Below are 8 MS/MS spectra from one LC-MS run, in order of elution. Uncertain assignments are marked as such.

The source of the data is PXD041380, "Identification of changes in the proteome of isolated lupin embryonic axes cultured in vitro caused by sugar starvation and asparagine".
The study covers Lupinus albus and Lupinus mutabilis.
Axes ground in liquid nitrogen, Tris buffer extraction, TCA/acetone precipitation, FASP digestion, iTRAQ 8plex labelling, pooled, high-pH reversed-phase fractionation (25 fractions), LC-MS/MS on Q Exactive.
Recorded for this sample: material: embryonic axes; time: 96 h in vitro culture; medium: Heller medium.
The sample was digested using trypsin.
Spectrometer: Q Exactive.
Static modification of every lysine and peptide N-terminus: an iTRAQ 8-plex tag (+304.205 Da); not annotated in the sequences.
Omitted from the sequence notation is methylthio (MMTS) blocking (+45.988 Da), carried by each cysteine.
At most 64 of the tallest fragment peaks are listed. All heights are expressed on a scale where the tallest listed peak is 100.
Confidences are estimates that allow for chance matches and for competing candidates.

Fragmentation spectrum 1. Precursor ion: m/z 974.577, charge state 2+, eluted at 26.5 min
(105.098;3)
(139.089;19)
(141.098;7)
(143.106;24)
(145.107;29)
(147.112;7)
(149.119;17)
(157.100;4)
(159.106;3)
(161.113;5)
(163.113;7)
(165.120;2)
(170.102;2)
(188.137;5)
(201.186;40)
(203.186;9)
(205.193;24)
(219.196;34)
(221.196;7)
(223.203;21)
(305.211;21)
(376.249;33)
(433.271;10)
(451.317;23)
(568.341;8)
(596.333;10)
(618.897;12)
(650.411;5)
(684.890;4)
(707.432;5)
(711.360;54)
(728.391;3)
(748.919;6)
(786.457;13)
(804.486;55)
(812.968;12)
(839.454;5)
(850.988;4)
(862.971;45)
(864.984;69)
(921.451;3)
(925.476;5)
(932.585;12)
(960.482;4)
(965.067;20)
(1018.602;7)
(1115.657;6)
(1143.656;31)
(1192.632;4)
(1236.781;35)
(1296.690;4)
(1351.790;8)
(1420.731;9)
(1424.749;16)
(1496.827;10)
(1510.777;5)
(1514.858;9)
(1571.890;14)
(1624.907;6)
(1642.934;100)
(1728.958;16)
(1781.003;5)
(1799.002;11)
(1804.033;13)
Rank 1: AGYDKPGAQK as its M+1 isotope
Match probability: 0.99
Peak assignments:
451.317,y1 +K
650.411,y3 +AQ
707.432,y4 +G
804.486,y5 +P
1236.781,y6 +K
618.897,y6²⁺
1571.890,y9 +GYD
786.457,y9²⁺
376.249,b1 +A
433.271,b2 +G
596.333,b3 +Y
711.360,b4 +D
1143.656,b5 +K
684.890,b8²⁺ +PGA
1496.827,b9 +Q
748.919,b9²⁺
568.341,a3
1115.657,a5
965.067,parent-H2O²⁺
305.211,intact tag

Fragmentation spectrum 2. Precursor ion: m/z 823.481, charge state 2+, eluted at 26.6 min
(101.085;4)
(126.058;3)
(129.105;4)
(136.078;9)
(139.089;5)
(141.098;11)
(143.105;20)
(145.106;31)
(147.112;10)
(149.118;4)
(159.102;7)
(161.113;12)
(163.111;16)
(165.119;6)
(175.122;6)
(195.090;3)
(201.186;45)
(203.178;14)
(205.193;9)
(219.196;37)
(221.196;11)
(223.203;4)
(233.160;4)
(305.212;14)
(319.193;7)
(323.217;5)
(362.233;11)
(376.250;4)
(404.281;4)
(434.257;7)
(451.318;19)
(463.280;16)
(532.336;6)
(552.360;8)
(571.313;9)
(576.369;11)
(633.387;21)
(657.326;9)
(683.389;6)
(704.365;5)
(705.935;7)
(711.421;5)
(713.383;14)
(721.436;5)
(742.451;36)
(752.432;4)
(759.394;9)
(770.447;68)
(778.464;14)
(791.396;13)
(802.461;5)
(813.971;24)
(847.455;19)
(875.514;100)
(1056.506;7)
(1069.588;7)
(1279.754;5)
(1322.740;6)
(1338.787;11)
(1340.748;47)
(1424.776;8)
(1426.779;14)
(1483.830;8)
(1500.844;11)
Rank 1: GTLGHPPETK as its M+1 isotope
Match probability: 0.99
Peak assignments:
451.318,y1 +K
552.360,y2 +T
778.464,y4 +PE
875.514,y5 +P
1069.588,y7 +GH
362.233,b1 +G
463.280,b2 +T
576.369,b3 +L
633.387,b4 +G
770.447,b5 +H
434.257,b6²⁺ +P
752.432,b5-H2O
742.451,a5
813.971,parent-H2O²⁺
305.212,intact tag

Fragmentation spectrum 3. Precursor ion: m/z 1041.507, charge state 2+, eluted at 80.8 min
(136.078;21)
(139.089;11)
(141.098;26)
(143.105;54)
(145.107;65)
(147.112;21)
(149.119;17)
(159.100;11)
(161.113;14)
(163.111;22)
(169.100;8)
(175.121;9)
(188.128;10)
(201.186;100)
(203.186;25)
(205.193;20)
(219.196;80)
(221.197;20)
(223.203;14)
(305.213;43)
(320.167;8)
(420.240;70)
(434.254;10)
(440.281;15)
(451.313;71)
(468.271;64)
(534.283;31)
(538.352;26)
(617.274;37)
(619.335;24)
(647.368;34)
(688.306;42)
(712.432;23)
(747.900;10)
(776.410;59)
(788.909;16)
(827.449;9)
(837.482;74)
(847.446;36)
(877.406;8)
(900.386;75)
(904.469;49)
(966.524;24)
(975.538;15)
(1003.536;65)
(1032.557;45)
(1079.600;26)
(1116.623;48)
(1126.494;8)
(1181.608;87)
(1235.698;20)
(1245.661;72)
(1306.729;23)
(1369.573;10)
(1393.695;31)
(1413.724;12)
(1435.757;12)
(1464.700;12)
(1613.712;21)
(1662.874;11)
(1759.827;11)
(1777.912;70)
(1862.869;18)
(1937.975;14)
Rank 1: YCAPDPEQDFNK as its M+1 isotope
Match probability: 0.99
Peak assignments:
451.313,y1 +K
712.432,y3 +FN
827.449,y4 +D
1181.608,y7 +PEQ
1393.695,y9 +PD
1464.700,y10 +A
1613.712,y11 +C
468.271,b1 +Y
617.274,b2 +C
688.306,b3 +A
900.386,b5 +PD
1126.494,b7 +PE
1369.573,b9 +QD
440.281,a1
136.078,imm(Y)
305.213,intact tag

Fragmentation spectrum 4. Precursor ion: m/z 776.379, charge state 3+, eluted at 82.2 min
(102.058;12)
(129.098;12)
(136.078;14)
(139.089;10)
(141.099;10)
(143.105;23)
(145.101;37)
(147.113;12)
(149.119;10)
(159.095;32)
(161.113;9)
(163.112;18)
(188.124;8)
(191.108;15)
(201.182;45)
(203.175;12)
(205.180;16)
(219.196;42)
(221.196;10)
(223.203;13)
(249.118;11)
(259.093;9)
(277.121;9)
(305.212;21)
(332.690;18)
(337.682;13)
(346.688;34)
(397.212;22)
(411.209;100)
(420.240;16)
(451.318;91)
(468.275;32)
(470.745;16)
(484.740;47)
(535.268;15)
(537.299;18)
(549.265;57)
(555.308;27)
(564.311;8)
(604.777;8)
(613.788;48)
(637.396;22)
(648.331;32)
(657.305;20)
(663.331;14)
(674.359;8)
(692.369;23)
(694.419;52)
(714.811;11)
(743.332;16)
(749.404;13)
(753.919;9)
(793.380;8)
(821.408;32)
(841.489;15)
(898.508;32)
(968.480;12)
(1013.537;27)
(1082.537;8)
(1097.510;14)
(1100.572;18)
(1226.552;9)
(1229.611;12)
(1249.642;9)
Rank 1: YSHEFEESN(deam)GFGWK as its M+1 isotope
Match probability: 0.90
Peak assignments:
451.318,y1 +K
637.396,y2 +W
694.419,y3 +G
841.489,y4 +F
898.508,y5 +G
1013.537,y6 +N(deam)
1100.572,y7 +S
1229.611,y8 +E
468.275,b1 +Y
555.308,b2 +S
692.369,b3 +H
346.688,b3²⁺
821.408,b4 +E
411.209,b4²⁺
968.480,b5 +F
484.740,b5²⁺
1097.510,b6 +E
549.265,b6²⁺
1226.552,b7 +E
613.788,b7²⁺
657.305,b8²⁺ +S
714.811,b9²⁺ +N(deam)
743.332,b10²⁺ +G
537.299,b2-H2O
674.359,b3-H2O
337.682,b3-H2O²⁺
604.777,b7-H2O²⁺
259.093,EE internal
277.121,EF internal
136.078,imm(Y)
305.212,intact tag

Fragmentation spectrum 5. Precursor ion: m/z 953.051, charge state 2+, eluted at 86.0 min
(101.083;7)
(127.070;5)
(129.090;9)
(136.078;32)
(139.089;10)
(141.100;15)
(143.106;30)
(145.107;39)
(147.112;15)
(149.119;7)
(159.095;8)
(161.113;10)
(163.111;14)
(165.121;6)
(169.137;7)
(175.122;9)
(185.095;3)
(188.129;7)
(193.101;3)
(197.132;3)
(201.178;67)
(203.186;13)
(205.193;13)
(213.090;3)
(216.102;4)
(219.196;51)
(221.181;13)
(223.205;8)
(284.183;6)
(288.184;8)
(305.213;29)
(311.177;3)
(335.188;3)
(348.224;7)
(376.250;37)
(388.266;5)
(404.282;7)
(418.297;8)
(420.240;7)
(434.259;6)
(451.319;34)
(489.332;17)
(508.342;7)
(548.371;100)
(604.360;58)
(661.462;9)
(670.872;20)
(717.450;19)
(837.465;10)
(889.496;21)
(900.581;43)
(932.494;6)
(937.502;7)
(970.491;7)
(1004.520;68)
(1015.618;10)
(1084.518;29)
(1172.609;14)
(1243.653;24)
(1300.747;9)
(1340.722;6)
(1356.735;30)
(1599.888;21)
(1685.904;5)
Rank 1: ALDIGDDPAALPK as its M+1 isotope
Match probability: 0.99
Peak assignments:
451.319,y1 +K
548.371,y2 +P
661.462,y3 +L
900.581,y6 +PAA
1015.618,y7 +D
1300.747,y10 +IGD
376.250,b1 +A
489.332,b2 +L
604.360,b3 +D
717.450,b4 +I
889.496,b6 +GD
1004.520,b7 +D
1172.609,b9 +PA
1243.653,b10 +A
1356.735,b11 +L
305.213,intact tag

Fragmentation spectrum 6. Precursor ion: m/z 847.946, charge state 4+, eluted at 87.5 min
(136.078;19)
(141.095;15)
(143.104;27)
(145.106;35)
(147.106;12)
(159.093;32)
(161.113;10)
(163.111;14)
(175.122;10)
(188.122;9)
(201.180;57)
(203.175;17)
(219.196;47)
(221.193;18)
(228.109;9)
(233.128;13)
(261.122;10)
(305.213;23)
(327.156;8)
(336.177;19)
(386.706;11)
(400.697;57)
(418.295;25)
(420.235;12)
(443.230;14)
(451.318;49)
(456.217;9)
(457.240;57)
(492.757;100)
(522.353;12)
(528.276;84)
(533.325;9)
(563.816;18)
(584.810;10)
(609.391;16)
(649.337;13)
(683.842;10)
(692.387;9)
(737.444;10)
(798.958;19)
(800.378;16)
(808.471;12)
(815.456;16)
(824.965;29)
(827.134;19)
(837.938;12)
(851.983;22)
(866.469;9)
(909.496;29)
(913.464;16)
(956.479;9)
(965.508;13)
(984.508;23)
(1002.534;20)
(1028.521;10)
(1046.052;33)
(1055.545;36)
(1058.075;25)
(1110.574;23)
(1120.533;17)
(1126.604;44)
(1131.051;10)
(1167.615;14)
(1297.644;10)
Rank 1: HNDELAALESWDSGKPYEQSAK as its M+1 isotope
Match probability: 0.99
Peak assignments:
451.318,y1 +K
522.353,y2 +A
609.391,y3 +S
737.444,y4 +Q
1126.604,y7 +PYE
563.816,y7²⁺
808.471,y9²⁺ +GK
851.983,y10²⁺ +S
909.496,y11²⁺ +D
1002.534,y12²⁺ +W
1046.052,y13²⁺ +S
1110.574,y14²⁺ +E
336.177,b3²⁺ +HND
800.378,b4 +E
400.697,b4²⁺
913.464,b5 +L
457.240,b5²⁺
984.508,b6 +A
492.757,b6²⁺
1055.545,b7 +A
528.276,b7²⁺
584.810,b8²⁺ +L
649.337,b9²⁺ +E
683.842,b10-H2O²⁺
233.128,PY-CO internal
261.122,PY internal
692.387,DSGK internal
136.078,imm(Y)
159.093,imm(W)
305.213,intact tag

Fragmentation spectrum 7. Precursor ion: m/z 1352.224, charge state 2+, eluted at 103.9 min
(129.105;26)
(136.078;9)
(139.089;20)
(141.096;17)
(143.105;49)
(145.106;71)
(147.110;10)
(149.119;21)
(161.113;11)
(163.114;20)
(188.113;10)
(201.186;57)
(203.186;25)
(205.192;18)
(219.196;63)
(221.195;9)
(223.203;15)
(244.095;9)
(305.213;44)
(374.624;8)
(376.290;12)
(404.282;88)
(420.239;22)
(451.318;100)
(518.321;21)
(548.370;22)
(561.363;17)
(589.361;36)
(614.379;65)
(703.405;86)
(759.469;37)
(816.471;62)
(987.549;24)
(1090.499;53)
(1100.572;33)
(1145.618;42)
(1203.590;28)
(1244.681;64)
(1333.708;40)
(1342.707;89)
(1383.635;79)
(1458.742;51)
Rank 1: VNANIGNSAVASSIEEEVYK as its M+1 isotope
Match probability: 0.99
Peak assignments:
451.318,y1 +K
614.379,y2 +Y
1100.572,y6
1458.742,y10
404.282,b1 +V
518.321,b2 +N
589.361,b3 +A
703.405,b4 +N
987.549,b7 +IGN
1145.618,b9 +SA
1244.681,b10 +V
376.290,a1
561.363,a3
1342.707,parent-H2O²⁺
136.078,imm(Y)
305.213,intact tag

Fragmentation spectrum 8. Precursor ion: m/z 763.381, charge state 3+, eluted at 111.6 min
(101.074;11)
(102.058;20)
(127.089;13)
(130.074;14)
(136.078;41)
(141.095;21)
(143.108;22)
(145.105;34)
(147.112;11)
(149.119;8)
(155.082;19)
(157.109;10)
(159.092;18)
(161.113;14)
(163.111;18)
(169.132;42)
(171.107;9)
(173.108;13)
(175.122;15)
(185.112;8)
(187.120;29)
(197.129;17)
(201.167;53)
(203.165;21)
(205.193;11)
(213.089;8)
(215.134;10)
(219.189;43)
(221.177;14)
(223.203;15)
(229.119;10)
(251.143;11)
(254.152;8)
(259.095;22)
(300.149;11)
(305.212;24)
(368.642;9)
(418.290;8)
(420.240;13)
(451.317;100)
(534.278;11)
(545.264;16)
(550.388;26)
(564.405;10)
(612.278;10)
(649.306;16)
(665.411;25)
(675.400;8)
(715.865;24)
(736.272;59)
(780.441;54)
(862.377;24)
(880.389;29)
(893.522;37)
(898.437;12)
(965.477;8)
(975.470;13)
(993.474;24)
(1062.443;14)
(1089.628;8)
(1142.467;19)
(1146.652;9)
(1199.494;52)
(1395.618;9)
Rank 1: N(deam)DNSGSLCGPVIDDVK
Match probability: 0.45
Runners-up: N(deam)DNSGSLCGPVLDDVK (0.45); NDN(deam)SGSLCGPVIDDVK (0.10)
Peak assignments (top candidate):
451.317,y1 +K
550.388,y2 +V
665.411,y3 +D
780.441,y4 +D
893.522,y5 +I
1089.628,y7 +PV
1146.652,y8 +G
420.240,b1 +N(deam)
649.306,b3 +DN
880.389,b6 +SGS
993.474,b7 +L
1142.467,b8 +C
1199.494,b9 +G
1395.618,b11 +PV
862.377,b6-H2O
975.470,b7-H2O
965.477,a7
305.212,intact tag